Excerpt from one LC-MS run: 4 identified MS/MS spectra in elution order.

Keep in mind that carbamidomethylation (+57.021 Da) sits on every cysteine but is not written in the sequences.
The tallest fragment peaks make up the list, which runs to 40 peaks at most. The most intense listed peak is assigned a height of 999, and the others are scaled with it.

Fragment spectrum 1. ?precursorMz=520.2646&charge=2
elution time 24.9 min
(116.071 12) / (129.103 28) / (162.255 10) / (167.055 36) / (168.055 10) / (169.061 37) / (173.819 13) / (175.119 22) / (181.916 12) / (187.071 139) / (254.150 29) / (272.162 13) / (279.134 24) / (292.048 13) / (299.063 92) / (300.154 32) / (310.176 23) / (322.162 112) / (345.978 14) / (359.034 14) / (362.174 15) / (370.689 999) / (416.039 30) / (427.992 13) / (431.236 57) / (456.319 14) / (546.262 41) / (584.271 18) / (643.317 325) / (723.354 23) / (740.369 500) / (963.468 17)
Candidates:
1) EGIPPDQQR (strong, 95%)
Calculated mass: 1038.5094 Da | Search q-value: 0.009
Peak identities: 169.061 b2-H2O | 175.119 y1 | 187.071 b2 | 272.162 a3 | 300.154 b3 | 322.162 y5^2 | 362.174 y6-NH3^2 | 370.689 y6^2 | 431.236 y3 | 546.262 y4 | 643.317 y5 | 740.369 y6

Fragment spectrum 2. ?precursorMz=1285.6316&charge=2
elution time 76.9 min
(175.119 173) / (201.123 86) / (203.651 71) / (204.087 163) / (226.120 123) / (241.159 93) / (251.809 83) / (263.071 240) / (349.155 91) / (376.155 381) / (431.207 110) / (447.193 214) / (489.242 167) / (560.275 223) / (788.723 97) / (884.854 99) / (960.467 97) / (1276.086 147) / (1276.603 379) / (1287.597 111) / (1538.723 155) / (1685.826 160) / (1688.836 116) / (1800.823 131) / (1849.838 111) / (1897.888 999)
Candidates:
1) M[Oxidation]DLIAIPDFAAGAMENWGLVTYR (strong, 90%)
Calculated mass: 2569.2345 Da | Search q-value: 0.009
Peak identities: 175.119 y1 | 201.123 int VT | 263.071 b2 | 376.155 b3 | 489.242 b4 | 560.275 b5 | 1276.603 parent-H2O^2 | 1538.723 y14 | 1685.826 y15 | 1800.823 y16 | 1897.888 y17

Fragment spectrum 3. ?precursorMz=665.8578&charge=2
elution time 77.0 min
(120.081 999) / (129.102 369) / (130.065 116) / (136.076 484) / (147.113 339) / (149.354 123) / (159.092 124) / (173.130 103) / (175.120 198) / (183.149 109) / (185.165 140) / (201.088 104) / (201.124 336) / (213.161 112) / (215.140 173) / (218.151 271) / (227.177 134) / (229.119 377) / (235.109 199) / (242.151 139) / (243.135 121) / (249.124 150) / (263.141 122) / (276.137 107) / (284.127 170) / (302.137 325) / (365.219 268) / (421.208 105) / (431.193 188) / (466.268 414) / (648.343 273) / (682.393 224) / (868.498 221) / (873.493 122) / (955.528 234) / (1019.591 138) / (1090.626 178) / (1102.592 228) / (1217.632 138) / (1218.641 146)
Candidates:
1) LDFSSVFQFLK (very strong, 99%)
Calculated mass: 1329.6969 Da | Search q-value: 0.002
Peak identities: 120.081 imm. F | 129.102 y1-H2O | 147.113 y1 | 201.124 a2 | 229.119 b2 | 421.208 int FSSV | 682.393 y5 | 868.498 y7 | 955.528 y8 | 1102.592 y9 | 1217.632 y10 | 1218.641 y10 isotope

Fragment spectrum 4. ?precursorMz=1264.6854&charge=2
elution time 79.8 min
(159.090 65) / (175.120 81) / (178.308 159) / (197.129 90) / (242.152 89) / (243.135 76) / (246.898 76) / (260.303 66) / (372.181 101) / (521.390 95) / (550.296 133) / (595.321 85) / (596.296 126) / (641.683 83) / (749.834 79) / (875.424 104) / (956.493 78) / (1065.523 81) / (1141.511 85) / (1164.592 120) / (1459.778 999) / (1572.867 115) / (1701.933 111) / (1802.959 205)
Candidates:
1) QLLEELTELPVVVELASDFLDR (strong, 90%)
Calculated mass: 2527.3421 Da | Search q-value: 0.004
Peak identities: 175.120 y1 | 197.129 int PV | 242.152 b2 | 243.135 int LE | 550.296 y4 | 596.296 b5-NH3 | 956.493 b8 | 1065.523 y9 | 1164.592 y10 | 1459.778 y13 | 1572.867 y14 | 1802.959 y16

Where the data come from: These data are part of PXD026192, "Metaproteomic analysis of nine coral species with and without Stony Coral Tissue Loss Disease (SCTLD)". Conditions of this sample: organism: Diploria labyrinthiformis; material: coral nubbin (tissue with skeleton). Enzyme: trypsin. MS/MS acquired on Orbitrap Fusion Lumos.